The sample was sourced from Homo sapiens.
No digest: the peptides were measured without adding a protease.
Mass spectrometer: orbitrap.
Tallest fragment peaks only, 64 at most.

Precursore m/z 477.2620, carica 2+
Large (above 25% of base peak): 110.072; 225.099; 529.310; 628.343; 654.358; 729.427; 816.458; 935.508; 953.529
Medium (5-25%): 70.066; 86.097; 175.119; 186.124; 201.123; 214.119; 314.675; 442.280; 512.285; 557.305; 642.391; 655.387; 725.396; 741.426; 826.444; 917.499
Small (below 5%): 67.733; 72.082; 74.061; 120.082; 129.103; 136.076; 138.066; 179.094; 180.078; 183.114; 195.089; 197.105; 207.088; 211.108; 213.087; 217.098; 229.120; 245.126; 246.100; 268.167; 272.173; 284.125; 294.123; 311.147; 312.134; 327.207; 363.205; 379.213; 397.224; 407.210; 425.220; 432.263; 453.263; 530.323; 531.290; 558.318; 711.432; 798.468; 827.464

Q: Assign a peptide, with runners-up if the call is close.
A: {"HSSLPGLSR": "99%"}

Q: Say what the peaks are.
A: 70.066 (imm. P), 86.097 (imm. L/I), 110.072 (imm. H), 175.119 (y(1)), 183.114 (internal-SL-H2O), 197.105 (a(2)), 201.123 (internal-SL), 207.088 (b(2)-H2O), 225.099 (b(2)), 245.126 (y(2)-NH3), 268.167 (internal-LPG), 294.123 (b(3)-H2O), 312.134 (b(3)), 407.210 (b(4)-H2O), 425.220 (b(4)), 432.263 (y(4)), 512.285 (y(5)-NH3), 529.310 (y(5)), 642.391 (y(6)), 729.427 (y(7)), 816.458 (y(8))

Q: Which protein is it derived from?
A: DmX-like protein 1 (DMXL1, Q9Y485), residues 1495 to 1503.

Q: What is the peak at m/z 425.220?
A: m/z 425.220 is b(4): the first 4 residues (HSSL), charge 1+.

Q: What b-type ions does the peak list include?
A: b2, b3 and b4.